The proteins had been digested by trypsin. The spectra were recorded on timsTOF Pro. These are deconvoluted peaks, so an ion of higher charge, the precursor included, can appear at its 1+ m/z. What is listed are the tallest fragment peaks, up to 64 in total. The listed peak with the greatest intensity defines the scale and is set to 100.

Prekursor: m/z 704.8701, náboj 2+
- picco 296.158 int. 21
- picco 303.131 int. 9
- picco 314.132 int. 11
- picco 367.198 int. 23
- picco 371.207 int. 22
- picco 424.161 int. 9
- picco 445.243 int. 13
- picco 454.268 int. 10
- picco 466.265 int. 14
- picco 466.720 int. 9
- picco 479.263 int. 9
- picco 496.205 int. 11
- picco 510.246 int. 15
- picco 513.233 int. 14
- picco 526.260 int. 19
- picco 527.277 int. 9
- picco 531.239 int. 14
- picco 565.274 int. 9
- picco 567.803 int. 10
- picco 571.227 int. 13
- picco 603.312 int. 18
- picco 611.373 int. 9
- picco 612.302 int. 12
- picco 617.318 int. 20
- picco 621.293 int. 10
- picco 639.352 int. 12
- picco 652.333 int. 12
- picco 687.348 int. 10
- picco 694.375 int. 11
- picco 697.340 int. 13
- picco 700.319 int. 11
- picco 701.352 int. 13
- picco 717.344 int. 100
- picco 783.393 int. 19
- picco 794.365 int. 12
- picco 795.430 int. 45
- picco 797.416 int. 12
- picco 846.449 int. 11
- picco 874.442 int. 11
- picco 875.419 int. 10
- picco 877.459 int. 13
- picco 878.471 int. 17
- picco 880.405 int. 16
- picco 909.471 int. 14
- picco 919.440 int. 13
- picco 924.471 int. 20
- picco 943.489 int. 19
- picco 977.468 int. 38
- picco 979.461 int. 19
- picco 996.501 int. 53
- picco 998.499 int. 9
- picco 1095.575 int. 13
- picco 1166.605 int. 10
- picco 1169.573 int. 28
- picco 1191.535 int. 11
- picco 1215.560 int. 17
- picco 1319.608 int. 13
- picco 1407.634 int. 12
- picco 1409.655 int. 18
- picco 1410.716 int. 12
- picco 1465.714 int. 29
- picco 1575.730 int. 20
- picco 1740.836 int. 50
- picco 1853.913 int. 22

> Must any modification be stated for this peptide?
Negative.

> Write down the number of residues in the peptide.
13 residues long.

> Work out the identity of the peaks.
[(367.198, "y3 +YGK"), (466.265, "y4 +V"), (694.375, "y6 +LD"), (795.430, "y7 +T"), (909.471, "y8 +N"), (996.501, "y9 +S"), (1095.575, "y10 +V"), (1166.605, "y11 +A"), (943.489, "b9"), (979.461, "y9-NH3"), (296.158, "b3-H2O"), (697.340, "b7-H2O"), (303.131, "int. SNT")]

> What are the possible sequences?
EIAVSNTLDVYGK
Confidence in the match: 99%

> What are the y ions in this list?
y3, y4, y6, y7, y8, y9, y10 and y11.

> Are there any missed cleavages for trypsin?
No missed cleavages.